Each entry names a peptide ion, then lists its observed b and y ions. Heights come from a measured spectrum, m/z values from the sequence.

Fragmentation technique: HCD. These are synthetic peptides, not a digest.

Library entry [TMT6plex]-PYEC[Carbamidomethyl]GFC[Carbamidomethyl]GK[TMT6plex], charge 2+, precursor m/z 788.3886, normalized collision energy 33
327.223; 100 b1+
376.276; 659 y1+
433.297; 559 y2+
490.286; 529 b2+
593.328; 480 y3+
619.329; 999 b3+
740.396; 270 y4+
779.360; 779 b4+
797.418; 689 y5+
836.381; 330 b5+
957.448; 869 y6+
983.449; 310 b6+
1086.491; 440 y7+
1143.480; 200 b7+
1249.554; 160 y8+

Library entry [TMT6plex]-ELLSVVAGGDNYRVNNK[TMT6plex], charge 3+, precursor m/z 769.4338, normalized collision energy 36
359.213; 609 b1+
376.276; 210 y1+
430.269; 30 y5++
472.297; 509 b2+
490.319; 120 y2+
511.801; 50 y6++
568.822; 999 y7++
585.381; 420 b3+
604.362; 260 y3+
626.336; 20 y8++
654.847; 40 y9++
672.413; 420 b4+
683.357; 130 y10++
703.430; 230 y4+
718.876; 230 y11++
768.410; 260 y12++
771.481; 420 b5+
802.436; 70 b13++
817.944; 160 y13++
851.970; 10 b14++
859.531; 20 y5+
861.460; 509 y14++
870.550; 340 b6+
908.991; 30 b15++
918.002; 340 y15++
941.587; 180 b7+
966.013; 80 b16++
974.544; 290 y16++
998.608; 60 b8+
1022.594; 20 y6+
1055.630; 30 b9+
1136.637; 60 y7+
1170.657; 220 b10+
1251.664; 10 y8+
1284.700; 40 b11+
1308.686; 30 y9+
1365.707; 110 y10+
1436.744; 130 y11+
1447.763; 20 b12+
1535.813; 80 y12+
1634.881; 20 y13+
1721.913; 50 y14+

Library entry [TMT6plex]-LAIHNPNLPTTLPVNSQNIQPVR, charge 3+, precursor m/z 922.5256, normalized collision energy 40
175.119; 150 y1+
274.187; 10 y2+
332.721; 400 b4++
343.254; 250 b1+
371.240; 170 y3+
389.742; 759 b5++
414.291; 689 b2+
438.269; 150 b6++
495.290; 340 b7++
499.299; 40 y4+
527.375; 999 b3+
551.832; 130 b8++
612.383; 60 y5+
664.434; 400 b4+
726.426; 70 y6+
778.477; 430 b5+
854.484; 40 y7+
875.530; 20 b6+
941.516; 70 y8+
989.573; 80 b7+
1055.559; 130 y9+
1102.657; 30 b8+
1154.628; 60 y10+
1251.680; 480 y11+
1364.765; 50 y12+
1465.812; 30 y13+
1566.860; 20 y14+
1663.913; 110 y15+

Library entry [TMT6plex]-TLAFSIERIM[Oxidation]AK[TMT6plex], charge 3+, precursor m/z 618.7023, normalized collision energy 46
331.218; 649 b1+
354.220; 20 y4++
376.276; 480 y1+
444.302; 519 b2+
447.313; 519 y2+
515.339; 999 b3+
553.334; 20 y7++
574.337; 190 b8++
594.348; 60 y3+
630.879; 20 b9++
662.407; 669 b4+
707.432; 20 y4+
749.440; 859 b5+
862.524; 160 b6+
863.533; 70 y5+
991.566; 290 b7+
992.576; 130 y6+
1147.667; 20 b8+
1192.692; 50 y8+

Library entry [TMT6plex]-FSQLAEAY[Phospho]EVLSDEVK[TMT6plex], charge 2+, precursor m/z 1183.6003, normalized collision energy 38
376.276; 999 y1+
377.239; 440 b1+
464.271; 400 b2+
475.344; 430 y2+
574.324; 110 y8++
592.329; 829 b3+
604.387; 719 y3+
705.413; 659 b4+
719.414; 190 y4+
776.450; 509 b5+
806.446; 410 y5+
905.493; 549 b6+
919.530; 310 y6+
976.530; 310 b7+
1018.598; 140 y7+
1147.641; 110 y8+
1219.560; 120 b8+
1348.602; 160 b9+
1390.670; 60 y9+
1447.671; 110 b10+
1461.708; 90 y10+
1560.755; 70 b11+
1661.787; 80 y12+
1762.814; 50 b13+
1774.871; 20 y13+

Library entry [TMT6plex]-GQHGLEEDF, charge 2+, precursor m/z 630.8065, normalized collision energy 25
166.086; 60 y1+
281.113; 50 y2+
305.169; 70 b4++
361.711; 110 b5++
410.156; 30 y3+
415.250; 40 b2+
426.232; 340 b6++
490.754; 500 b7++
539.198; 30 y4+
548.267; 999 b8++
552.309; 160 b3+
609.331; 70 b4+
709.304; 20 y6+
722.415; 120 b5+
851.457; 80 b6+
980.500; 20 b7+

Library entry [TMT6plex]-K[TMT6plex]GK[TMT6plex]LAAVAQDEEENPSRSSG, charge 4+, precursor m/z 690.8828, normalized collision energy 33
163.071; 20 y2+
250.103; 10 y3+
294.218; 20 b1++
295.648; 220 y6++
352.670; 20 y7++
372.269; 20 b4+++
395.948; 60 b5+++
406.204; 40 y4+
419.627; 210 b6+++
452.650; 370 b7+++
476.329; 370 b8+++
493.237; 90 y5+
501.357; 10 b3++
519.015; 360 b9+++
557.357; 999 b10+++
590.289; 749 y6+
593.418; 70 b5++
600.371; 559 b11+++
628.937; 180 b6++
643.385; 490 b12+++
678.471; 260 b7++
686.400; 360 b13+++
704.332; 330 y7+
713.989; 250 b8++
724.414; 120 b14+++
778.019; 100 b9++
833.375; 180 y8+
835.532; 150 b10++
837.809; 10 b17+++
900.053; 100 b11++
962.417; 110 y9+
964.575; 70 b12++
1029.096; 50 b13++
1086.117; 20 b14++
1091.460; 50 y10+
1206.487; 70 y11+
1334.546; 10 y12+
1405.583; 10 y13+

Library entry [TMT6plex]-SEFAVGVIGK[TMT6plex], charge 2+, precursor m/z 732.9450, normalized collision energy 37
317.202; 260 b1+
376.276; 250 y1+
433.297; 759 y2+
446.245; 699 b2+
546.381; 549 y3+
593.313; 669 b3+
645.450; 130 y4+
664.350; 999 b4+
702.471; 739 y5+
763.419; 470 b5+
801.540; 300 y6+
820.440; 749 b6+
872.577; 210 y7+
919.509; 450 b7+
1019.645; 130 y8+
1032.593; 180 b8+
1089.614; 40 b9+
1148.688; 50 y9+

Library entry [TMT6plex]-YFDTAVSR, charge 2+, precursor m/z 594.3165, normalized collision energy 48
175.119; 999 y1+
262.151; 110 y2+
361.219; 80 y3+
393.234; 360 b1+
432.257; 110 y4+
533.304; 539 y5+
540.302; 200 b2+
648.331; 60 y6+
655.329; 919 b3+
756.377; 420 b4+
795.400; 90 y7+
827.414; 160 b5+

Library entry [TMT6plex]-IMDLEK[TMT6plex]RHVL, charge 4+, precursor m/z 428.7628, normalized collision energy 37
132.102; 140 y1+
231.170; 110 y2+
294.534; 20 y5+++
343.254; 819 b1+
368.229; 100 y3+
375.243; 40 y7+++
441.298; 270 y5++
448.941; 619 b7+++
474.295; 310 b2+
494.627; 240 b8+++
505.819; 490 y6++
524.330; 20 y4+
527.650; 30 b9+++
562.361; 250 y7++
589.322; 999 b3+
594.857; 170 b6++
619.875; 230 y8++
672.907; 260 b7++
685.395; 60 y9++
702.406; 80 b4+
831.448; 60 b5+

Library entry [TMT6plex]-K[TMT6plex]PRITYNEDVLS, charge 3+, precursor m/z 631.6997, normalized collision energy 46
106.050; 230 y1+
219.134; 450 y2+
294.218; 330 b1++
342.744; 30 b2++
420.795; 370 b3++
477.337; 50 b4++
527.860; 190 b5++
587.428; 709 b1+
609.392; 230 b6++
666.414; 639 b7++
730.935; 410 b8++
788.448; 999 b9++

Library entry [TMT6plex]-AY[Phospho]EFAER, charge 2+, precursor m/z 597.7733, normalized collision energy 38
175.119; 999 y1+
301.207; 140 b1+
304.162; 150 y2+
375.199; 100 y3+
522.267; 150 y4+
544.237; 90 b2+
651.310; 20 y5+
673.280; 270 b3+
820.348; 200 b4+
891.385; 140 b5+
894.339; 30 y6+
1020.428; 130 b6+